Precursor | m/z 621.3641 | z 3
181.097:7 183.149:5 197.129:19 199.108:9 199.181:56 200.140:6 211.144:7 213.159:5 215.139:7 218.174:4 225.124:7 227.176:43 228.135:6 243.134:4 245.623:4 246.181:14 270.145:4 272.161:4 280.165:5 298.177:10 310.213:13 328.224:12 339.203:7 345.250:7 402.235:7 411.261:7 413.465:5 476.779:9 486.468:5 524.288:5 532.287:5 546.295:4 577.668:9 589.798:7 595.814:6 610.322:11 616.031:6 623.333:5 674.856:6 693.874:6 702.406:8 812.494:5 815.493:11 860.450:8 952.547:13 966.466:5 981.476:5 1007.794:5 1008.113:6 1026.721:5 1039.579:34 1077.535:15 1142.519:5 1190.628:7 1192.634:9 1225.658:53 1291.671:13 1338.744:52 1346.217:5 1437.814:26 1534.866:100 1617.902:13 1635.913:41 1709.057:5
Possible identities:
* LLTPVIWSHIDEIVVK	99%
Mods: none | Taxon: Saccharomyces cerevisiae | Observed mass: 1861.070 Da | Order taken from the database: D11-I13, V15-K16
Assigned peaks: 181.097: internal TP-H2O; 197.129: internal PV; 199.108: internal TP; 199.181: a2; 213.159: internal VI; 215.139: internal LT; 225.124: internal EI-H2O; 227.176: b2; 243.134: internal EI; 246.181: y2; 280.165: internal TPV-H2O; 298.177: internal TPV; 310.213: b3-H2O; 328.224: b3; 345.250: y3; 411.261: internal LTPV; 476.779: y8^2; 693.874: b12-H2O^2; 702.406: y6; 815.493: y7; 952.547: y8; 1039.579: y9; 1225.658: y10; 1338.744: y11; 1437.814: y12; 1534.866: y13; 1617.902: y14-H2O; 1635.913: y14

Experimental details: Organism: Saccharomyces cerevisiae. Recorded for this sample: material: affinity pull-down eluate. Proteins were digested with trypsin. The instrument in this experiment was Orbitrap Fusion Lumos. Processing: isotope clusters collapsed and converted to charge 1; other peaks left as measured.